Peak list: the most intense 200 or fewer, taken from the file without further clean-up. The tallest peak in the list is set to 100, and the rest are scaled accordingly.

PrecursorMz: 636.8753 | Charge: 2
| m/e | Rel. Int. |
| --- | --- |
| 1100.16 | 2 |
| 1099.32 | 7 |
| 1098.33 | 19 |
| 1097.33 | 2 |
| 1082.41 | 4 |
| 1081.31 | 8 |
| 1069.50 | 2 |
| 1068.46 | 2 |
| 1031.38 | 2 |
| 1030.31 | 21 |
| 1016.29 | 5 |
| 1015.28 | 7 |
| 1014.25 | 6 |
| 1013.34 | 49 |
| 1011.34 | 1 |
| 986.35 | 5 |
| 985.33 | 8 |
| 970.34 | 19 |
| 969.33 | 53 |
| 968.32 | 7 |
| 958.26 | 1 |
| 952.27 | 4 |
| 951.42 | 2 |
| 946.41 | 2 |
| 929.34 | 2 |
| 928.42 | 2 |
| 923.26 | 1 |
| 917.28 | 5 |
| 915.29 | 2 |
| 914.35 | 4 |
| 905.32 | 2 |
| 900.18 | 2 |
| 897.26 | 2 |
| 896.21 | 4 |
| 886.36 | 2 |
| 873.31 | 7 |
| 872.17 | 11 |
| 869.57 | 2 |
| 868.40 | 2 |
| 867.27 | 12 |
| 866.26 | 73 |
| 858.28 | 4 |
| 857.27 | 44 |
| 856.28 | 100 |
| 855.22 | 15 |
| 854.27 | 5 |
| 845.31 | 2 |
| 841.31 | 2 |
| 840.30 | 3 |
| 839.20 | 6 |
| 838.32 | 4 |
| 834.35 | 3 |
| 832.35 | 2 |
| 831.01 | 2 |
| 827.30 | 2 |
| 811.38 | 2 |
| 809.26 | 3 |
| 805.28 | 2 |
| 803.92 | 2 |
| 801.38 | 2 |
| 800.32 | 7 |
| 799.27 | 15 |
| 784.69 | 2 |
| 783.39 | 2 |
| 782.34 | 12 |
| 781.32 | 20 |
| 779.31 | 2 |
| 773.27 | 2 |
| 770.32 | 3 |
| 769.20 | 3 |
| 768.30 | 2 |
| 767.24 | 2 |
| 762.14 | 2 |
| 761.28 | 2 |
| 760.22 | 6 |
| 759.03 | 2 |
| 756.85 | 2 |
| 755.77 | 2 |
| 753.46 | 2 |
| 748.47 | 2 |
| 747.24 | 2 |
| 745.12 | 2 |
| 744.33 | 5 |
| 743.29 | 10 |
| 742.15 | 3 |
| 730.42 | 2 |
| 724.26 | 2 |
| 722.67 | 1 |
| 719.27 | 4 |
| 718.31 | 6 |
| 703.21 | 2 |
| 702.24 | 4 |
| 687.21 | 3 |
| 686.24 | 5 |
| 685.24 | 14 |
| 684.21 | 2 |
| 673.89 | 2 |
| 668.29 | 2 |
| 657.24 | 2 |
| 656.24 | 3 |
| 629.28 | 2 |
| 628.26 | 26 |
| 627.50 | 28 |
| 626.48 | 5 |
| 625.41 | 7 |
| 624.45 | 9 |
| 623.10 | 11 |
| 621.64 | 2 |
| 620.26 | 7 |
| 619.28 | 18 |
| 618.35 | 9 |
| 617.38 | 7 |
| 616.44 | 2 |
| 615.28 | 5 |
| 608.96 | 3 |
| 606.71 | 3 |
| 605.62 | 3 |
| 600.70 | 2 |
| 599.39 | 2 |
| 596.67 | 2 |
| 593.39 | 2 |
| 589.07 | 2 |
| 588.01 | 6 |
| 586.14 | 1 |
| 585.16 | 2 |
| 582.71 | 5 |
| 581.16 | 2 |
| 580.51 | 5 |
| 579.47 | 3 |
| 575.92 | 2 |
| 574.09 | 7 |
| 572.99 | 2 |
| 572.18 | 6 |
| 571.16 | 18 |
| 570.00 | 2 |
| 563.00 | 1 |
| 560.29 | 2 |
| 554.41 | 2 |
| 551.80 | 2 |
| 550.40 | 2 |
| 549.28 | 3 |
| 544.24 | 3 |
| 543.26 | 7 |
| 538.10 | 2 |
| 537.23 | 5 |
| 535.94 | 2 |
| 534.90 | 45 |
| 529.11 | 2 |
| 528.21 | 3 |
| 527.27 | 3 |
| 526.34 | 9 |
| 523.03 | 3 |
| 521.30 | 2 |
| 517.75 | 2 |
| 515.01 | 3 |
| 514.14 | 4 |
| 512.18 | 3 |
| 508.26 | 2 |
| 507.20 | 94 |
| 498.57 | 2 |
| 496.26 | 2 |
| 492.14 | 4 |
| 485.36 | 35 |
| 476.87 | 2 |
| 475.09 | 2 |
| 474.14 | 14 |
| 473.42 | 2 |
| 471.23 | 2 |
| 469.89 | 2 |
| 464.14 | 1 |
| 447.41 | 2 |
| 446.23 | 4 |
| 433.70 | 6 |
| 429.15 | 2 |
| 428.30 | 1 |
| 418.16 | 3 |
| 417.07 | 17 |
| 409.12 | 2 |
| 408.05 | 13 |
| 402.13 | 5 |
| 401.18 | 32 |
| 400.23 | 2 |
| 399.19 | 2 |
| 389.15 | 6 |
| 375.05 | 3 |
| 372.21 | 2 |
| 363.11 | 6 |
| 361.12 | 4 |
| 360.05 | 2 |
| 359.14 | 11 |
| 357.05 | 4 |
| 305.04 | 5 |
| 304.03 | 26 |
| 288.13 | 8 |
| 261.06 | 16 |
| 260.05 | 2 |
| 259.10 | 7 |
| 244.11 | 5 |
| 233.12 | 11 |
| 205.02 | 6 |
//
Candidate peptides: {"GFVLGNNGILLR": 0.99}
Mods: none
Precursor error: +0.8 ppm
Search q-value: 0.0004
Measured neutral mass: 1271.736 Da
Ion assignments:
- y_2+ +LR, 288.13
- y_3+ +L, 401.18
- y_4+ +I, 514.14
- y_5+ +G, 571.16
- y_6+ +N, 685.24
- y_7+ +N, 799.27
- y_8+ +G, 856.28
- y_9+ +L, 969.33
- y_9++, 485.36
- y_10++ +V, 534.90
- b_3+ +GFV, 304.03
- b_4+ +L, 417.07
- b_5+ +G, 474.14
- b_7+ +NN, 702.24
- b_9+ +GI, 872.17
- b_10+ +L, 985.33
- b_11+ +L, 1098.33
- y_7-H2O+, 781.32
- b_8-NH3+, 742.15
- b_9-H2O+, 854.27
- b_9-NH3+, 855.22
- b_10-NH3+, 968.32
- a_4+, 389.15
- precursor-H2O++, 627.50
- y_3+ isotope, 402.13
- b_4+ isotope, 418.16
- b_5+ isotope, 475.09
- y_5+ isotope, 572.18
- y_6+ isotope, 686.24
- b_7+ isotope, 703.21
- y_7-H2O+ isotope, 782.34
- y_7+ isotope, 800.32
- y_8+ isotope, 857.27
- b_9+ isotope, 873.31
- y_9+ isotope, 970.34
- b_10+ isotope, 986.35
- b_11+ isotope, 1099.32

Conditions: Biological source: Ceratopteris richardii. Frozen fronds powdered, extracted in Tris/NaCl/NP40 buffer, fractionated by SEC (BioSep SEC-s4000), SP3 bead digestion with trypsin, C18 desalting, Orbitrap Fusion data-dependent CID, 75 min gradient. Recorded for this sample: run type: fraction series; material: frond extract; extract: native extract, size exclusion chromatography. The proteins underwent trypsin digestion. Acquired on Orbitrap Fusion. Fragments were measured at unit resolution, so match them within 0.5 m/z.